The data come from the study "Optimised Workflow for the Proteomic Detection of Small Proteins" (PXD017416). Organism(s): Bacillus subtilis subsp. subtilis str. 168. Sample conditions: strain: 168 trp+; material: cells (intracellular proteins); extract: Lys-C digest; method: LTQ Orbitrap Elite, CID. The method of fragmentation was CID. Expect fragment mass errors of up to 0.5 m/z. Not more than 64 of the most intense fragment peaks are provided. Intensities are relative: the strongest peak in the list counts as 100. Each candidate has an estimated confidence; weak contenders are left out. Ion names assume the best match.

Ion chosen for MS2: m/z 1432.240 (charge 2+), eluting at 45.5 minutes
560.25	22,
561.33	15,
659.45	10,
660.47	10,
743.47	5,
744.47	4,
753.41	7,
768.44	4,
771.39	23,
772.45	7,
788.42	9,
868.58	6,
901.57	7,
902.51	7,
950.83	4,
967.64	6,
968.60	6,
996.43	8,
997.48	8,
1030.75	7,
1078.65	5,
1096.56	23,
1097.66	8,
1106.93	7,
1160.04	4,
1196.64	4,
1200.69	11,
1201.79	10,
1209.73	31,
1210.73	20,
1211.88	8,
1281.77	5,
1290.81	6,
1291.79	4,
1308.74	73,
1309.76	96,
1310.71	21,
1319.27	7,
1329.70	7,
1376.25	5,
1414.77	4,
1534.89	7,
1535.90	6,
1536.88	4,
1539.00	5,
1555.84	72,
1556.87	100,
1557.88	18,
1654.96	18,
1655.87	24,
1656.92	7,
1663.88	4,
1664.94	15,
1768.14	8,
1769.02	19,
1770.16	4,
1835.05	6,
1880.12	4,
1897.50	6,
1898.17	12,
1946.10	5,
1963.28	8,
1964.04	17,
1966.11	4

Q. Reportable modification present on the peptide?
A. No modification to report.

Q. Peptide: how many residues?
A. It contains 26 residues.

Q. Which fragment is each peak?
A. 560.25 -> y5; 659.45 -> y6; 788.42 -> y7; 901.57 -> y8; 1200.69 -> y11; 1329.70 -> y12; 1555.84 -> y14; 1654.96 -> y15; 771.39 -> b7; 868.58 -> b8; 967.64 -> b9; 1096.56 -> b10; 1209.73 -> b11; 1308.74 -> b12; 1534.89 -> b14; 1663.88 -> b15; 1880.12 -> y17-NH3; 1309.76 -> y24-H2O²⁺; 753.41 -> b7-H2O; 1078.65 -> b10-H2O; 1290.81 -> b12-H2O; 1946.10 -> b18-NH3; 743.47 -> a7; 772.45 -> b7 iso1; 1097.66 -> b10 iso1; 1201.79 -> y11 iso1; 1210.73 -> b11 iso1; 1535.90 -> b14 iso1

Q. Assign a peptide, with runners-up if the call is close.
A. LNVGYSHPVEIVPEEGIEIEVPSQTK
Reliability: 99%

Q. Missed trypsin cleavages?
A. None.

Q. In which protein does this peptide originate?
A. Large ribosomal subunit protein uL6 (rplF, P46898), residues 106 to 131.

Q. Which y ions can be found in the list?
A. y5, y6, y7, y8, y11, y12, y14 and y15.

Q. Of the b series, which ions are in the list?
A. b7, b8, b9, b10, b11, b12, b14 and b15.